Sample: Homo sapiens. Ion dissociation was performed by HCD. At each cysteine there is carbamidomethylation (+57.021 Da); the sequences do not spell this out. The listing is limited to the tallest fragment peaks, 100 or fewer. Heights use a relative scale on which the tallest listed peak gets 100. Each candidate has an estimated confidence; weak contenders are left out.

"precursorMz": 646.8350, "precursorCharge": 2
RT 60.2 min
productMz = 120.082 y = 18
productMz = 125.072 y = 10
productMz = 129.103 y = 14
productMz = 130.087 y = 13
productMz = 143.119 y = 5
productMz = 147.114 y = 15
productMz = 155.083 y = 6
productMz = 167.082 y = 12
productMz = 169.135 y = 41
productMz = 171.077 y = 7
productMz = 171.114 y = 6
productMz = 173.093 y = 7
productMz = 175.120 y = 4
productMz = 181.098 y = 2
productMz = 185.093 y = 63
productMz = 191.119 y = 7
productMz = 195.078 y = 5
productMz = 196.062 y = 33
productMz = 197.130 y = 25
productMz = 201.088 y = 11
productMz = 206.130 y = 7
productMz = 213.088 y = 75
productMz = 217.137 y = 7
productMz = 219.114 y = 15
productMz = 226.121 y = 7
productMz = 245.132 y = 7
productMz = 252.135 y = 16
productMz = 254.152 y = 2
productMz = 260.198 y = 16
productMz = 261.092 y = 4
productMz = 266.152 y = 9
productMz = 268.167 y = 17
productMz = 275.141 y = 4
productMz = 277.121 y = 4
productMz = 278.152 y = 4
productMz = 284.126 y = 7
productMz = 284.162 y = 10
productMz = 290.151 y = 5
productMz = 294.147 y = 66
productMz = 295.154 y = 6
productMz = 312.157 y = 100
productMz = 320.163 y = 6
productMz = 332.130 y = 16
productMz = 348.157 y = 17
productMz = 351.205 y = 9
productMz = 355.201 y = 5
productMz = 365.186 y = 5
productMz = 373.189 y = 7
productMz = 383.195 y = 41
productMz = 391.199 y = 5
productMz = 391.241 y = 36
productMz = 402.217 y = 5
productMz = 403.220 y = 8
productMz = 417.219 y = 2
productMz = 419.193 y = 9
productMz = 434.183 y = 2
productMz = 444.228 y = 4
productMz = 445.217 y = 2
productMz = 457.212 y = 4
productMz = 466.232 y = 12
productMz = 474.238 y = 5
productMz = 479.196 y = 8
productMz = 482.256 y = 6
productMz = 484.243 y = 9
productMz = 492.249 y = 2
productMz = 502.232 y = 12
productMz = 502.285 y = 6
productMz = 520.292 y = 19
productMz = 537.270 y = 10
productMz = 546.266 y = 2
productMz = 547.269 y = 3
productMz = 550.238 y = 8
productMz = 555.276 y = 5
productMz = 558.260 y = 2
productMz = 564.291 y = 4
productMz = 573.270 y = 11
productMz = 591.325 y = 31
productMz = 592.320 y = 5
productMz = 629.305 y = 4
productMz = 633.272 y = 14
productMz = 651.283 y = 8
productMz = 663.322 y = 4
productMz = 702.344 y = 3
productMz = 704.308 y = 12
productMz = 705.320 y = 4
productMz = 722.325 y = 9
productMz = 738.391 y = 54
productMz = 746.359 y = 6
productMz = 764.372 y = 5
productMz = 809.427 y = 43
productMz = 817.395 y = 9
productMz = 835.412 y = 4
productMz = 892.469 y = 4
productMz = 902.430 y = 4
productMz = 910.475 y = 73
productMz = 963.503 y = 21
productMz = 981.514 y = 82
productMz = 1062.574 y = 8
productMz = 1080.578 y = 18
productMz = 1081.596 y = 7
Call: DPVATAFAEMLK
Estimated confidence: 0.99
Could also be: -
Modified residues: none; Calculated monoisotopic mass: 1291.6482 Da; Share of listed intensity explained: 76%; Source protein: Tropomodulin-3 (TMOD3, Q9NYL9); Location: 241-252; Residues whose order the peaks leave open: D1-P2, A8-E9
Interpreted peaks:
y1	147.114
y2	260.198
y3	391.241
y5	591.325
y6	738.391
y7	809.427
y8	910.475
y9	981.514
y10	1080.578
b2	213.088
b3	312.157
b4	383.195
b5	484.243
b6	555.276
b7	702.344
b9	902.430
y1-H2O	129.103
y1-NH3	130.087
y8-H2O	892.469
y9-H2O	963.503
y9-H2O++	482.256
y10-H2O	1062.574
b2-H2O	195.078
b3-H2O	294.147
b4-H2O	365.186
b5-H2O	466.232
b6-H2O	537.270
a2	185.093
a3	284.162
a4	355.201
internal VA-CO	143.119
internal AT-H2O	155.083
internal PV-CO	169.135
internal VA	171.114
internal AT	173.093
internal AF-CO	191.119
internal PV	197.130
internal AE	201.088
internal ML-CO	217.137
internal AF	219.114
internal ML	245.132
internal EM	261.092
internal PVA	268.167
internal AFA	290.151
internal TAF	320.163
internal AEM	332.130
internal FAE	348.157
internal ATAF	391.199
internal AFAE	419.193
internal AEML	445.217
internal FAEM	479.196
imm. F	120.082